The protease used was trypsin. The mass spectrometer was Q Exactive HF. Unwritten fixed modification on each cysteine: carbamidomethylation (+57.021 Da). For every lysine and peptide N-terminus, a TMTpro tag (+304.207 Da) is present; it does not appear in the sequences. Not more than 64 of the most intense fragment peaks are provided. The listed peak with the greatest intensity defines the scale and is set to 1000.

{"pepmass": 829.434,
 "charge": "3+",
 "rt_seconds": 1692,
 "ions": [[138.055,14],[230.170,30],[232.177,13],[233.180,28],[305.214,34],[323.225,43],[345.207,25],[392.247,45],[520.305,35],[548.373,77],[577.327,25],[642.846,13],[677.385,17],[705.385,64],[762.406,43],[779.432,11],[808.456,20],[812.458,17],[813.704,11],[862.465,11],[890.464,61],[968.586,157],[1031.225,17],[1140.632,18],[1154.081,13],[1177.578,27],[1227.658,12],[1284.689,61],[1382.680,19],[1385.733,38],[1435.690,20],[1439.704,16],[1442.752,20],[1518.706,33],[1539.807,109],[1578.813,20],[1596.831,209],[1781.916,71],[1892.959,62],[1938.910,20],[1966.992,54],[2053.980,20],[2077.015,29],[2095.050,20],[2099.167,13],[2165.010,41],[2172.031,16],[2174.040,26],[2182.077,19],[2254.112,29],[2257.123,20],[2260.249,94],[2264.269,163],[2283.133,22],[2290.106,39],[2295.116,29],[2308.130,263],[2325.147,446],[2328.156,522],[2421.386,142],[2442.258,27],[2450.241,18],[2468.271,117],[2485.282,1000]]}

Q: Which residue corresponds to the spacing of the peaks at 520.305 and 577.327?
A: The gap comes to 57.022. The residue that fits is glycine (G), residue mass 57.021.

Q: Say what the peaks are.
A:
m/z 548.373: y2 +PK
m/z 968.586: y5 +TYR
m/z 1140.632: y7 +GD
m/z 1227.658: y8 +S
m/z 1284.689: y9 +G
m/z 642.846: y9^2+
m/z 1385.733: y10 +T
m/z 1442.752: y11 +G
m/z 1539.807: y12 +P
m/z 1596.831: y13 +G
m/z 1781.916: y15 +GQ
m/z 1966.992: y17 +GQ
m/z 2095.050: y18 +Q
m/z 392.247: b1 +S
m/z 520.305: b2 +Q
m/z 577.327: b3 +G
m/z 705.385: b4 +Q
m/z 762.406: b5 +G
m/z 890.464: b6 +Q
m/z 1518.706: b14
m/z 1938.910: b17 +TYR
m/z 1578.813: y13-H2O
m/z 677.385: a4
m/z 862.465: a6
m/z 305.214: cleaved tag

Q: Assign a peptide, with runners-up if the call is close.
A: SQGQGQGPGTGSGDTYRPK (0.99)

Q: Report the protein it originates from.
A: C-Jun-amino-terminal kinase-interacting protein 1 (Mapk8ip1, Q9R237), residues 138 to 156; the same sequence is also encoded elsewhere (other genes: 1).

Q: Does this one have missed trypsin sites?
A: No missed cleavages.

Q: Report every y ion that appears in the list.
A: y2, y5, y7, y8, y9, y10, y11, y12, y13, y15, y17 and y18.